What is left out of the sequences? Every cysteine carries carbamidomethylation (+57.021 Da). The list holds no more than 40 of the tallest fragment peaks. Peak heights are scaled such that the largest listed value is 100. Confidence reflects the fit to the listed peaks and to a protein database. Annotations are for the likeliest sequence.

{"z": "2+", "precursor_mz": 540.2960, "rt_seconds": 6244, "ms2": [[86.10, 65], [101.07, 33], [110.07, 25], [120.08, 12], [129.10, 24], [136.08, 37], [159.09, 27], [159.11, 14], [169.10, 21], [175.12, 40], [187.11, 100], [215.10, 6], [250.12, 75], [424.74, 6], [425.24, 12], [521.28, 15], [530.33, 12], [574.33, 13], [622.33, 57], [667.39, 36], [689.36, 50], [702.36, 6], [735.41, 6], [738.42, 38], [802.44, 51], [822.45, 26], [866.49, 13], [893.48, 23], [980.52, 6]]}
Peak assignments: 175.12 = y1 | 521.28 = y5 | 622.33 = y6 | 735.41 = y7 | 822.45 = y8 | 893.48 = y9 | 980.52 = y10 | 187.11 = b2 | 169.10 = b2-H2O | 159.11 = a2 | 86.10 = imm L/I | 120.08 = imm F
Top candidate: VSASLTFGAAR, probability 0.99
Chemical formula: C47H78N14O15; Precursor mass error: +0.3 ppm; Share of listed intensity explained: 45%; Cleavages seen: 7 of 10; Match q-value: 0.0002; Taxon: Pseudomonas putida; Order not shown by the fragments: F7-A10

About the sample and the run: Sample source (organism): Pseudomonas putida KT2440. The sample: strain: PaW85 (KT2440 isogenic); material: whole cells; genotype: wild type; medium: M9 glucose + casamino acids; time: mid-log phase. Digested with trypsin. Acquisition was done on LTQ Orbitrap XL.